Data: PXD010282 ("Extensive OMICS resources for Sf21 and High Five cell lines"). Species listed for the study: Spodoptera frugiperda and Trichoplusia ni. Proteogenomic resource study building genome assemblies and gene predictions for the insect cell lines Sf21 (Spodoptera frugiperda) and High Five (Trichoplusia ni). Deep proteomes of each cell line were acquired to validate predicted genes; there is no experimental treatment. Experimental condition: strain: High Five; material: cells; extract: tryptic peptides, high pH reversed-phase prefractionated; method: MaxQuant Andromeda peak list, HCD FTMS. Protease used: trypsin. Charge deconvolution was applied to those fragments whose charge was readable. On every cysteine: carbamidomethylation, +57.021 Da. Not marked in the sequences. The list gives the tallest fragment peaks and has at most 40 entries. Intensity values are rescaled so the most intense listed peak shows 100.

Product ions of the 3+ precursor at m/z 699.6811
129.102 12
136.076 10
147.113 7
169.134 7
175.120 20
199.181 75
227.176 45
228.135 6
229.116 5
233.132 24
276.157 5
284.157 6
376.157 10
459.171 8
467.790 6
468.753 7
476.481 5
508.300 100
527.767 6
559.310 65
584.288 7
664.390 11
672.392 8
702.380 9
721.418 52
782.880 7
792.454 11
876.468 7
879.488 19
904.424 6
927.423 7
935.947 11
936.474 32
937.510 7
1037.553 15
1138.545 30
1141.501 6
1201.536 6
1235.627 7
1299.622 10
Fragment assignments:
ion	m/z
y1 +R	175.12
y4 +PVH	508.30
y6 +GV	664.39
y7 +G	721.42
y8 +A	792.45
y9 +S	879.49
y10++ +G	468.75
y11 +T	1037.55
y13 +DM(ox)	1299.62
y18++	935.95
b2 +LL	227.18
y12-NH3++	584.29
y13-CH4SO	1235.63
y18-NH3++	927.42
a2	199.18
internal IDM(ox)	376.16
internal LDDD	459.17
Proposed peptide: LLLDDDIDM(ox)TGSAGGVPVHR
ID confidence: 0.99
Elemental formula: C88H145N25O32S | Backbone bonds with an ion: 10 of 19 | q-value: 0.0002 | Protein's organism: Trichoplusia ni | Precursor neutral mass: 2096.021 Da | Order not shown by the fragments: L3-I7, D8-M9, G15-V16, P17-H19